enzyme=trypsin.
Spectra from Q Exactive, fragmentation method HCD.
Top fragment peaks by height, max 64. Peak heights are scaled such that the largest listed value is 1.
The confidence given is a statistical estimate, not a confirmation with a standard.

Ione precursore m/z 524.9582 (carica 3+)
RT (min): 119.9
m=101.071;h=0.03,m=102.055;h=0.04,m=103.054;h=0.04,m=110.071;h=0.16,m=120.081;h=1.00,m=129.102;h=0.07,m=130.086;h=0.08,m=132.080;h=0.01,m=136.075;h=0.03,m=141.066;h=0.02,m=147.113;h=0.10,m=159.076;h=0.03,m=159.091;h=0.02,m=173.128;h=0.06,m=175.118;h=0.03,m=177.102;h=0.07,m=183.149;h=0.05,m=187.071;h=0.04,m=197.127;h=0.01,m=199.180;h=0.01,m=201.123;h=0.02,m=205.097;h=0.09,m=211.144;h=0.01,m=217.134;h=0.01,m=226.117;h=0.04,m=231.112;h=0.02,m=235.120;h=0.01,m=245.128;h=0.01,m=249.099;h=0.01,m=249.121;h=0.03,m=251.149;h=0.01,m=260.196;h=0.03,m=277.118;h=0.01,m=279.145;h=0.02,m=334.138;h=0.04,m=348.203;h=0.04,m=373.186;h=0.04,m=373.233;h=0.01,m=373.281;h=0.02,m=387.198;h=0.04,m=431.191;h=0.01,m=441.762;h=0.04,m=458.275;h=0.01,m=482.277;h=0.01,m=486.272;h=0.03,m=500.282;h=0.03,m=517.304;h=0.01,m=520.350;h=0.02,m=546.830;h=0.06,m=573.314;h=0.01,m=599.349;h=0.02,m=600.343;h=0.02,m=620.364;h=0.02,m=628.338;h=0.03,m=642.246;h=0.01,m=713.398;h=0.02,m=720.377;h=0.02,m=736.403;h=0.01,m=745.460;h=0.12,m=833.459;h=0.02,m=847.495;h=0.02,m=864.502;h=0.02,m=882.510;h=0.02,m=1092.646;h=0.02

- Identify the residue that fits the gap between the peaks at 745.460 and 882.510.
  Observed 137.050, residue mass 137.059, matched to histidine (H).

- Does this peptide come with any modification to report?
  No reportable modification.

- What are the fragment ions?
  147.113: y1+ | 260.196: y2+ | 373.281: y3+ | 520.350: y4+ | 745.460: y6+ | 373.233: y6++ | 882.510: y7+ | 441.762: y7++ | 1092.646: y9+ | 546.830: y9++ | 620.364: y10++ | 713.398: y12++ | 205.097: b2+ | 334.138: b3+ | 129.102: y1-H2O+ | 130.086: y1-NH3+ | 177.102: a2+ | 159.076: int. GE-CO | 183.149: int. PI-CO | 187.071: int. GE | 211.144: int. PI | 217.134: int. FP-CO | 226.117: int. PQ | 235.120: int. HP | 245.128: int. FP | 249.121: int. EF-CO | 251.149: int. IH | 277.118: int. EF | 348.203: int. PIH | 373.186: int. PQF | 431.191: int. GEFP | 486.272: int. PQFL | 573.314: int. PIHPQ | 599.349: int. PQFLI | 720.377: int. PIHPQF | 101.071: immonium Q | 102.055: immonium E | 110.071: immonium H | 120.081: immonium F

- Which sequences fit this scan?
  FGEFPIHPQFLIK, firm